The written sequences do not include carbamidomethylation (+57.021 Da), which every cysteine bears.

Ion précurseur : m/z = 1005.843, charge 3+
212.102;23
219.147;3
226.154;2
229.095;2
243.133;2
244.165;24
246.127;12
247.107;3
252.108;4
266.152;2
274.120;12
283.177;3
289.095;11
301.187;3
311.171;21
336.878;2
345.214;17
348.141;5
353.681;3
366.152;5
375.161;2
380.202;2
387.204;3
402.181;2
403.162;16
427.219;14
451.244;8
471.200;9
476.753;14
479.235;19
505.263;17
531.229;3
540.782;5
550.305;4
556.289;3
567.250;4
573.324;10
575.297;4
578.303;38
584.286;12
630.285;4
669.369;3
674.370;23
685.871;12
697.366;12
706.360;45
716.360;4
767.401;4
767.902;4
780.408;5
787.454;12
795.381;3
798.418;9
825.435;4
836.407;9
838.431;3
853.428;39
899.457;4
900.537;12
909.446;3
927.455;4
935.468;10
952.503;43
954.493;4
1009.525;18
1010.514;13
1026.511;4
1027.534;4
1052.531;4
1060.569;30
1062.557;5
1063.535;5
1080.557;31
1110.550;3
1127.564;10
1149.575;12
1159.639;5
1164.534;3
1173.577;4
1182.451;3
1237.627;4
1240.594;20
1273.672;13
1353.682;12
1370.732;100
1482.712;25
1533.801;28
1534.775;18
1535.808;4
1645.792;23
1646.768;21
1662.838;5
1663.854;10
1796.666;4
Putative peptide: HNNLVQFVGACLEYPNVCLLSE(+14.02)VTPK
Conf.: uncertain, 50%
Also possible: none in contention
Neutral mass: 3014.507 Da
Peak assignments: [(212.10, "PN internal"), (226.15, "y2-H2O"), (243.13, "LE internal"), (244.17, "y2"), (246.13, "CL-CO internal"), (252.11, "b2"), (274.12, "CL internal"), (289.10, "GAC internal"), (311.17, "PNV internal"), (345.21, "y3"), (348.14, "b3-H2O"), (353.68, "b6^2+"), (366.15, "b3"), (387.20, "CLL internal"), (402.18, "GACL internal"), (403.16, "CLE internal"), (427.22, "b7^2+"), (471.20, "PNVC internal"), (476.75, "b8^2+"), (479.24, "b4"), (505.26, "b9^2+"), (540.78, "b10^2+"), (550.31, "a5"), (578.30, "b5"), (584.29, "PNVCL internal"), (674.37, "y6"), (685.87, "y12^2+"), (697.37, "PNVCLL internal"), (706.36, "b6"), (767.40, "y13^2+"), (767.90, "y13^2+ iso1"), (787.45, "y7"), (825.44, "a7"), (836.41, "b7-NH3"), (853.43, "b7"), (900.54, "y8"), (935.47, "b8-NH3"), (952.50, "b8"), (1009.53, "b9"), (1060.57, "y9"), (1063.54, "b10-NH3"), (1080.56, "b10"), (1159.64, "y10"), (1240.59, "b11"), (1273.67, "y11"), (1353.68, "b12"), (1370.73, "y12"), (1482.71, "b13"), (1533.80, "y13"), (1662.84, "y14"), (1663.85, "y14 iso1")]

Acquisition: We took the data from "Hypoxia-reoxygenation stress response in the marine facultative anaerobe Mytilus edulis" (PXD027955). Organism: Mytilus edulis. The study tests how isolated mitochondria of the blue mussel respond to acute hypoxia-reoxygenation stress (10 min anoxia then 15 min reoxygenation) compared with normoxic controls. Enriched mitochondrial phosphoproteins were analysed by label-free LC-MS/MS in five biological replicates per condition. Sample details: material: digestive gland mitochondria; extract: phosphoprotein enrichment; treatment: normoxic control. The digest was prepared with trypsin. The peptides were measured on Q Exactive.